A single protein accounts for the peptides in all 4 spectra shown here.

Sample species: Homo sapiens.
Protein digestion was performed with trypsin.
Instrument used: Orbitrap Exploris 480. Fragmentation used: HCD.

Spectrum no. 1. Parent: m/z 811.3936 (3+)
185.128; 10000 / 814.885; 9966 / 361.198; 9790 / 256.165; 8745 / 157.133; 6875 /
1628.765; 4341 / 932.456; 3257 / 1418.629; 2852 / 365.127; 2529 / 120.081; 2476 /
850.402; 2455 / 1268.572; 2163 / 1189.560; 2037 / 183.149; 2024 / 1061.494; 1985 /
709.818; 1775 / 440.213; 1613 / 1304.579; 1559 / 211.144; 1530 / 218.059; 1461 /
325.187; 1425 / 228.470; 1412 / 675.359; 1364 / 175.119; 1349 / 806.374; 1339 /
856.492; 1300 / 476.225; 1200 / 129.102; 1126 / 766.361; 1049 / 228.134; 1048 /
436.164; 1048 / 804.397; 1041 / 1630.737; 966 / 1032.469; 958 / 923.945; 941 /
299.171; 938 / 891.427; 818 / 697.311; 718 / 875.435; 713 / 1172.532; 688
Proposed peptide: ALALNCFAPINDQEGAEAKDWR
Estimated confidence: 99%
Could also be: none in contention
Assignments:
* 120.081 = immonium F
* 157.133 = a2
* 175.119 = y1
* 183.149 = int PI-28
* 185.128 = b2
* 211.144 = int PI
* 218.059 = int NC
* 228.134 = int LN
* 256.165 = b3
* 299.171 = int ALN
* 325.187 = int PIN
* 361.198 = y2
* 365.127 = int NCF
* 436.164 = int NCFA
* 440.213 = int PIND
* 476.225 = y3
* 675.359 = y5
* 697.311 = int PINDQE
* 709.818 = y12^2
* 766.361 = y13^2
* 806.374 = y14-17^2
* 814.885 = y14^2
* 850.402 = y15^2
* 875.435 = y7
* 923.945 = y16^2
* 932.456 = y8
* 1032.469 = y18^2
* 1061.494 = y9
* 1172.532 = y10-17
* 1189.560 = y10
* 1304.579 = y11
* 1418.629 = y12
* 1628.765 = b16

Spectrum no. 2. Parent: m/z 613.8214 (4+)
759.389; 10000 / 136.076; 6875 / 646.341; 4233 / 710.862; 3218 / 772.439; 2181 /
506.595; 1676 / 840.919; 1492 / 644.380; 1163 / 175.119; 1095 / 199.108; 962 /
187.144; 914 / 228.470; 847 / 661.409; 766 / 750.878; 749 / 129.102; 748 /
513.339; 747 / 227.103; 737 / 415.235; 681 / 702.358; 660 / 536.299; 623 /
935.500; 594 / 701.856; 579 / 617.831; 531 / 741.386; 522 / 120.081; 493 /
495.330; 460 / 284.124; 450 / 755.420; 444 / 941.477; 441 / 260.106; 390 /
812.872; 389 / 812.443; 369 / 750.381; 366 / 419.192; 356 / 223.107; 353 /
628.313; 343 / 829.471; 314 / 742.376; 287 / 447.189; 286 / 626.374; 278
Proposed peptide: KLGLTMQYPEGYLEALANRER
Estimated confidence: 99%
Could also be: none in contention
Assignments:
* 136.076 = immonium Y
* 175.119 = y1
* 199.108 = int PE-28
* 227.103 = int PE
* 260.106 = int MQ
* 284.124 = int PEG
* 415.235 = y7^2
* 447.189 = int YPEG
* 495.330 = b5-18
* 506.595 = y13^3
* 513.339 = b5
* 536.299 = y9^2
* 617.831 = y10^2
* 626.374 = b6-18
* 628.313 = y5-17
* 644.380 = b6
* 646.341 = y11^2
* 701.856 = y12-18^2
* 702.358 = y12-18^2 isotope
* 710.862 = y12^2
* 750.381 = y13-18^2
* 750.878 = y13-17^2
* 759.389 = y13^2
* 772.439 = b7
* 812.443 = y7-17
* 829.471 = y7
* 840.919 = y14^2
* 935.500 = b8
* 941.477 = y8-17

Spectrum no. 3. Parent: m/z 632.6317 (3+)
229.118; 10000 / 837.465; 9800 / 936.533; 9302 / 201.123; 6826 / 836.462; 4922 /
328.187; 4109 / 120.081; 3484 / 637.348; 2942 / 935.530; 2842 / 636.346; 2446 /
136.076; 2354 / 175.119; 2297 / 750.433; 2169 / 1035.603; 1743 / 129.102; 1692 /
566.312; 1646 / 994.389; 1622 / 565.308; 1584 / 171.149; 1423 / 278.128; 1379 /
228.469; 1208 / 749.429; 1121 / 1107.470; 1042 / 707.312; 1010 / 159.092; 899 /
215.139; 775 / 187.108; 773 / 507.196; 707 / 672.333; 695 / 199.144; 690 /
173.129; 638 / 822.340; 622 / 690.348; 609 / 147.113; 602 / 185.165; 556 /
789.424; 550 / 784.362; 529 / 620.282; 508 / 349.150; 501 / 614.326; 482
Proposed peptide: ELYANVVLGDDSLNDCR
Estimated confidence: 99%
Could also be: none in contention
Assignments:
* 136.076 = immonium Y
* 175.119 = y1
* 215.139 = a2
* 278.128 = y2
* 507.196 = y4
* 620.282 = y5
* 672.333 = b6-18
* 690.348 = b6
* 707.312 = y6
* 822.340 = y7
* 994.389 = y9
* 1107.470 = y10

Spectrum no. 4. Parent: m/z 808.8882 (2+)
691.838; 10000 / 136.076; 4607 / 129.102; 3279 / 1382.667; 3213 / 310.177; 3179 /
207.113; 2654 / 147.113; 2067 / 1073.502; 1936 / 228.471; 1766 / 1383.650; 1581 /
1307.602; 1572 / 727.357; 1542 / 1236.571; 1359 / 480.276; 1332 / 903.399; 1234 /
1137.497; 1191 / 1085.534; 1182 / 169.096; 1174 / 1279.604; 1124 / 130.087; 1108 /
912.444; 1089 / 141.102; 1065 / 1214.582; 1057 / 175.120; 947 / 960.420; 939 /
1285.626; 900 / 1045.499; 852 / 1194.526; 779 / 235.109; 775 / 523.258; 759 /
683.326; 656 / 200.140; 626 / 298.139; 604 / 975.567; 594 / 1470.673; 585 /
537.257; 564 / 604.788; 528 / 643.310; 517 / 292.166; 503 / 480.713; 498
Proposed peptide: YAPAEGNRYDGIYK
Estimated confidence: 99%
Could also be: none in contention
Assignments:
* 129.102 = y1-18
* 130.087 = y1-17
* 136.076 = immonium Y
* 141.102 = int AP-28
* 147.113 = y1
* 169.096 = int AP
* 207.113 = a2
* 235.109 = b2
* 292.166 = y2-18
* 298.139 = int PAE
* 310.177 = y2
* 480.276 = y4
* 643.310 = y11^2
* 683.326 = y12-17^2
* 691.838 = y12^2
* 727.357 = y13^2
* 1085.534 = y9
* 1137.497 = b10
* 1194.526 = b11
* 1214.582 = y10
* 1279.604 = a12
* 1285.626 = y11
* 1307.602 = b12
* 1382.667 = y12
* 1470.673 = b13

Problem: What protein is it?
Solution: E3 ubiquitin-protein ligase UHRF1 (UHRF1, Q96T88).

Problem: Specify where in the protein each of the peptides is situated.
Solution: ELYANVVLGDDSLNDCR (254-270), ALALNCFAPINDQEGAEAKDWR (507-528), YAPAEGNRYDGIYK (547-560), KLGLTMQYPEGYLEALANRER (600-620).

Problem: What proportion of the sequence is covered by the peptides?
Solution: 9% of the protein: 74 of 793 residues.